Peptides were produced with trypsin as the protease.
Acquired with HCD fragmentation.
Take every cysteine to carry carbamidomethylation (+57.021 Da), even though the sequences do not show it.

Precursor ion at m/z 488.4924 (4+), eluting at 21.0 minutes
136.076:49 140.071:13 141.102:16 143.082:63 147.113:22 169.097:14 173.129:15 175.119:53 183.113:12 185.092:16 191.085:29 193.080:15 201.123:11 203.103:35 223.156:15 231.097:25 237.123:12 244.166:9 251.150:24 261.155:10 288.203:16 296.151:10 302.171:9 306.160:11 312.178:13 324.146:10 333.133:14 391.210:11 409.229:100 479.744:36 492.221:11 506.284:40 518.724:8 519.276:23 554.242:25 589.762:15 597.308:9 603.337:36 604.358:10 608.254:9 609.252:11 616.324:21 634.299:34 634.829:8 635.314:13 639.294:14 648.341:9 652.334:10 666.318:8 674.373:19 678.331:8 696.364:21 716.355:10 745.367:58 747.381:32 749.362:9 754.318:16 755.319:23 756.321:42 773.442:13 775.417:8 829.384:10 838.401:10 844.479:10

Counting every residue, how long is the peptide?
18 residues.

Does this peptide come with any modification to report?
No, there is none to report.

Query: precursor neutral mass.
Computed: 1949.940 Da. Method: (m/z − 1.00728) × 4.

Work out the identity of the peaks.
m/z 175.119: y1+
m/z 312.178: y2+
m/z 409.229: y3+
m/z 506.284: y4+
m/z 603.337: y5+
m/z 302.171: y5++
m/z 674.373: y6+
m/z 773.442: y7+
m/z 844.479: y8+
m/z 634.829: y12++
m/z 716.355: y13++
m/z 169.097: b2+
m/z 554.242: b10++
m/z 589.762: b11++
m/z 639.294: b12++
m/z 597.308: y11-H2O++
m/z 141.102: a2+
m/z 136.076: immonium Y

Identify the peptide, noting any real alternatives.
APSTYYGETHAVAPPPHR
How sure: 0.99

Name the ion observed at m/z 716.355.
The identity of the m/z 716.355 peak is y13++: the last 13 residues (YGETHAVAPPPHR), charge 2+.

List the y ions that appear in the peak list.
y1, y2, y3, y4, y5, y6, y7, y8, y12 and y13.